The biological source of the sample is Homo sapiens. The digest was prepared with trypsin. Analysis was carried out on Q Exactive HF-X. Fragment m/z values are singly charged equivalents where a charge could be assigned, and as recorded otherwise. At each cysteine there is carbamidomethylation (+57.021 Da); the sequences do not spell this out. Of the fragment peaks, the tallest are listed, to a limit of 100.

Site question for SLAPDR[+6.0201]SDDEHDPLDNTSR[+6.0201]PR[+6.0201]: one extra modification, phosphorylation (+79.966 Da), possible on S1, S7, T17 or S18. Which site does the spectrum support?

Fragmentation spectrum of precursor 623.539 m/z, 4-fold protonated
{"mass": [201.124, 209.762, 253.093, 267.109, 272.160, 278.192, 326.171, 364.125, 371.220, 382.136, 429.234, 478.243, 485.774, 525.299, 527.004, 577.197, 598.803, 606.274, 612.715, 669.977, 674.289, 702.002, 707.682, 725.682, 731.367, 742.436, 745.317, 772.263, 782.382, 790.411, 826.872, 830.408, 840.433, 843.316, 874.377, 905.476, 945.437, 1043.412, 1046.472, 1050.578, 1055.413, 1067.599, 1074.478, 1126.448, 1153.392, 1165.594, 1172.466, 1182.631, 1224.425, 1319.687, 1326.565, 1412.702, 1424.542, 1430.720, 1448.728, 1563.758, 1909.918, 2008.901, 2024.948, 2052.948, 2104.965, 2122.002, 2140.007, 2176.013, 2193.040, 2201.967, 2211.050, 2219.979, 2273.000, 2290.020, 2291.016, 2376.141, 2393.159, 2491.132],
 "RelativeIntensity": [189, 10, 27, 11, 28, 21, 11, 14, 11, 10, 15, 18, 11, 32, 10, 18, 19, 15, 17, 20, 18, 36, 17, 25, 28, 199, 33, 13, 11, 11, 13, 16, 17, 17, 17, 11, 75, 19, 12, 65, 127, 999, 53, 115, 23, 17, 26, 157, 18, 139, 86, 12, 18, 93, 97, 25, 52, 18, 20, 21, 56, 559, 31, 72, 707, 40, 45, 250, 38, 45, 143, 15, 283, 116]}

The modification is assigned to S7: SLAPDR[+6.0201]S[+79.9663]DDEHDPLDNTSR[+6.0201]PR[+6.0201]. b2+ at 201.124, y18+ at 2219.979 and y19+ at 2291.016 can be explained by S7 but not by S1. With the modification on S7 there is a fit to y6+ at 742.436, y9+ at 1067.599 and y10+ at 1182.631; with it on T17 there is not. The observation of y6+ at 742.436, y9+ at 1067.599 and y10+ at 1182.631 is consistent with S7 and inconsistent with S18.

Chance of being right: 0.99
Marked peaks: 278.19 = y2+ +PR[+6.0201], 742.44 = y6+, 429.23 = y7++ +D, 485.77 = y8++ +L, 1067.60 = y9+ +P, 1182.63 = y10+ +D, 1319.69 = y11+ +H, 1448.73 = y12+ +E, 1563.76 = y13+ +D, 782.38 = y13++, 669.98 = y16+++ +R[+6.0201]S[+79.9663]D, 2219.98 = y18+ +PD, 2291.02 = y19+ +A, 201.12 = b2+ +SL, 272.16 = b3+ +A, 1043.41 = b9+, 1172.47 = b10+ +E, 1424.54 = b12+ +HD, 840.43 = y7-NH3+, 1050.58 = y9-NH3+, 525.30 = y9-H2O++, 1165.59 = y10-NH3+, 1430.72 = y12-H2O+, 1909.92 = y16-H3PO4+, 2024.95 = y17-H3PO4+, 2122.00 = y18-H3PO4+, 2201.97 = y18-H2O+, 2193.04 = y19-H3PO4+, 2273.00 = y19-H2O+, 830.41 = b8-H3PO4+, 945.44 = b9-H3PO4+, 1074.48 = b10-H3PO4+, 606.27 = b11-H3PO4++, 1326.57 = b12-H3PO4+, 2491.13 = prec+, 253.09 = HD internal, 267.11 = EH internal, 326.17 = DPL internal, 364.13 = DEH-H2O internal, 382.14 = DEH internal, 772.26 = PDR[+6.0201]S[+79.9663]DD internal